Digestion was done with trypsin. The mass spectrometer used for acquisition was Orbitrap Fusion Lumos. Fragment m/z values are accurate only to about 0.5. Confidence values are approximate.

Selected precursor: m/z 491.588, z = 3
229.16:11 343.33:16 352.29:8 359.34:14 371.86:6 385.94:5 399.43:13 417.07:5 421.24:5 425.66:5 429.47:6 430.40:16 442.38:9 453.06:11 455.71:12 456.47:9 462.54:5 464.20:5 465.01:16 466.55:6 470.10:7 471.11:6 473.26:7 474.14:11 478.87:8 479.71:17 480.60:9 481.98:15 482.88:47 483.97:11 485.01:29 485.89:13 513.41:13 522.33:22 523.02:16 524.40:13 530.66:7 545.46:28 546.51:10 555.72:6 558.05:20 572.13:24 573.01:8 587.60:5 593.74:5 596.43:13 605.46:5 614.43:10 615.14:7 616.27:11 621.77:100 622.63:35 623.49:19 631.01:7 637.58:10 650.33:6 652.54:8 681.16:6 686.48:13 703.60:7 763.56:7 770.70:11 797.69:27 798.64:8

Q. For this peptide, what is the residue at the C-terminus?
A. R = arginine.

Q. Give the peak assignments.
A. 359.34 -> y3; 430.40 -> y4; 545.46 -> y5; 616.27 -> y6; 703.60 -> y7; 352.29 -> y7²⁺; 429.47 -> b8²⁺; 465.01 -> b9²⁺; 522.33 -> b10²⁺; 558.05 -> b11²⁺; 614.43 -> b12²⁺; 546.51 -> y5 13C

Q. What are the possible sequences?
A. AETHALFSADAIAR
Confidence: 0.99
Also possible: none found

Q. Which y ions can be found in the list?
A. y3, y4, y5, y6 and y7.